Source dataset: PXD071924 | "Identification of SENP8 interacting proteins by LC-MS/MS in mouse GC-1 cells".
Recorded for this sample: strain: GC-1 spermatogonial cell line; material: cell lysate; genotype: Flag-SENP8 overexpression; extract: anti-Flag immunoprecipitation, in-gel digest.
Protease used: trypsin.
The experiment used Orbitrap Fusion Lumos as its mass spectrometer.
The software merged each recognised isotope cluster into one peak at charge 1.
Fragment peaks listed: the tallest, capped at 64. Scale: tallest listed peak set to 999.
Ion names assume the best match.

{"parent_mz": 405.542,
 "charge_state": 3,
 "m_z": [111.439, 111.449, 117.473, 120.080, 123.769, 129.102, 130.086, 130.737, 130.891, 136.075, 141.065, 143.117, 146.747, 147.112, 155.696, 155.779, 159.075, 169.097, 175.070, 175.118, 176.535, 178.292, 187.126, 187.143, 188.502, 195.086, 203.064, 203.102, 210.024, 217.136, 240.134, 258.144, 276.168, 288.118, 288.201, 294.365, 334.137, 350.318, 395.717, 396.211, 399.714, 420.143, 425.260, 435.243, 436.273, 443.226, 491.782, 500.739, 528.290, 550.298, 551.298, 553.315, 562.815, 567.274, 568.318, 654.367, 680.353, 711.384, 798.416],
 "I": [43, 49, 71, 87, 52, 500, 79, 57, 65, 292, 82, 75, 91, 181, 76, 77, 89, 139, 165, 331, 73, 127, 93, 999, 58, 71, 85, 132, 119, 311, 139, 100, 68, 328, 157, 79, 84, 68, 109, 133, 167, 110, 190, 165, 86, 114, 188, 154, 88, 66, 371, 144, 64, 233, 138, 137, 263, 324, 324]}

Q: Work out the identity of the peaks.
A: 175.12: y1+ | 288.20: y2+ | 425.26: y3+ | 553.32: y4+ | 654.37: y5+ | 711.38: y6+ | 798.42: y7+ | 399.71: y7++ | 443.23: y8++ | 500.74: y9++ | 187.14: a2+

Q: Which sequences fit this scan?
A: TLDSSGTQHLR [near certain, 99%]

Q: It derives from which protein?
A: BUD13 homolog (Bud13, Q8R149), residues 281 to 291.

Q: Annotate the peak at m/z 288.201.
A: m/z 288.201 is labelled y2+, which refers to the last 2 residues (LR), charge 1+.

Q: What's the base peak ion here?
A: m/z 187.143 corresponds to a2+, i.e. the first 2 residues (TL), charge 1+, minus CO.

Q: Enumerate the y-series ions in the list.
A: y1, y2, y3, y4, y5, y6, y7, y8 and y9.